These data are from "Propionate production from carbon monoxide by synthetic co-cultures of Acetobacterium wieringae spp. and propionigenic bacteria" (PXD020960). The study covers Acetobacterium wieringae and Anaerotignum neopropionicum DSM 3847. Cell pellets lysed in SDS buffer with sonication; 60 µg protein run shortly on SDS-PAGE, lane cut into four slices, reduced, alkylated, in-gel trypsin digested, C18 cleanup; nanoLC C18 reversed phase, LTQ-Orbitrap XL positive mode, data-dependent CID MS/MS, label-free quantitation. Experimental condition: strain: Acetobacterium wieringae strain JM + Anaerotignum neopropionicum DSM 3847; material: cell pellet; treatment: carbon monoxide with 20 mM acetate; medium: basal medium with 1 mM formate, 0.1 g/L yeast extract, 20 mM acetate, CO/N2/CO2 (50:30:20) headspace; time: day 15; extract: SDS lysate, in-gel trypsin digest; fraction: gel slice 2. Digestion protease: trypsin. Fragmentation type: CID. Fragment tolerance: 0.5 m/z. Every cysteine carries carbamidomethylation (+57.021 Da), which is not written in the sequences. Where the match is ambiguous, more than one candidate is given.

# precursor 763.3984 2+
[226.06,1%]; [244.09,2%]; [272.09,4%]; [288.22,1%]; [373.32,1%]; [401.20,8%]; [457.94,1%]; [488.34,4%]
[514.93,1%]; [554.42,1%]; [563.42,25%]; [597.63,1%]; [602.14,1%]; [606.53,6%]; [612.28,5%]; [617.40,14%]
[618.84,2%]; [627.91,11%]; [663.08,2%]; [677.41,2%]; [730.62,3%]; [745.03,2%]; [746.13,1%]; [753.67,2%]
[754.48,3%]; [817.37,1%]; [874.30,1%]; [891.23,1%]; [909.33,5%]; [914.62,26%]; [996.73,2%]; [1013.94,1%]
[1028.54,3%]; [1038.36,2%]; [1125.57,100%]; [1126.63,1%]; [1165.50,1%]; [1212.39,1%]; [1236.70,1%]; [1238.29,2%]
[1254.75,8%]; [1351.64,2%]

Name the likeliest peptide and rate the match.
DGVEPNPSIETVIR
Assignment confidence: 99%

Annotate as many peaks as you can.
1125.57 y10 | 914.62 y8 | 563.42 y10++ | 617.40 y5 | 627.91 y11++ | 401.20 b4 | 1254.75 y11 | 612.28 b6 | 909.33 b9 | 272.09 b3 | 488.34 y4 | 754.48 parent-H2O++ | 1028.54 y9 | 730.62 y6 | 1351.64 b13 | 244.09 a3 | 288.22 y2 | 1126.63 y10 isotope